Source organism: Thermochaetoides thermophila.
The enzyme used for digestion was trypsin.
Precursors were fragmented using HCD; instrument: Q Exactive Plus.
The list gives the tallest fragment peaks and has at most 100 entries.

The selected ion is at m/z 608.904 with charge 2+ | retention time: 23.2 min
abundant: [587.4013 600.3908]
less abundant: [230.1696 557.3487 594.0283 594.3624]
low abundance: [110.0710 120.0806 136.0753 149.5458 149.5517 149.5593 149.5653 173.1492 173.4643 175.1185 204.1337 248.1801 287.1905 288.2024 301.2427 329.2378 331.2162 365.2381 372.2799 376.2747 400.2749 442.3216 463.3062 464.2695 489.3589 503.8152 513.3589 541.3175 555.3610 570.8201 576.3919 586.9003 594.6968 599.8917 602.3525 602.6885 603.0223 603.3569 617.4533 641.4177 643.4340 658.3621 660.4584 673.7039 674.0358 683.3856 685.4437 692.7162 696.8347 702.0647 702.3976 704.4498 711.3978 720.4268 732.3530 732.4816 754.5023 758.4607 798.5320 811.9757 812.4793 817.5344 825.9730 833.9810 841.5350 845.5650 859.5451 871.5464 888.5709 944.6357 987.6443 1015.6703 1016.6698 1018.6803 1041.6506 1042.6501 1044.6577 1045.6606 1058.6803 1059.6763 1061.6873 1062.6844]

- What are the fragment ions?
  600.3908 [precursor-NH3^2+], 230.1696 [tag ion], 376.2747 [y1], 463.3062 [y2], 641.4177 [b4], 513.3589 [b3], 400.2749 [b2], 704.4498 [y4], 576.3919 [y3], 754.5023 [b5], 817.5344 [y5], 841.5350 [b6], 372.2799 [a2], 287.1905 [b1]

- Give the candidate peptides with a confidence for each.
  (+229.16)-GLLQISK(+229.16) [98%]

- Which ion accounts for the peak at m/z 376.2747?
  m/z 376.2747 represents y1, namely the last residue (K), charge 1+.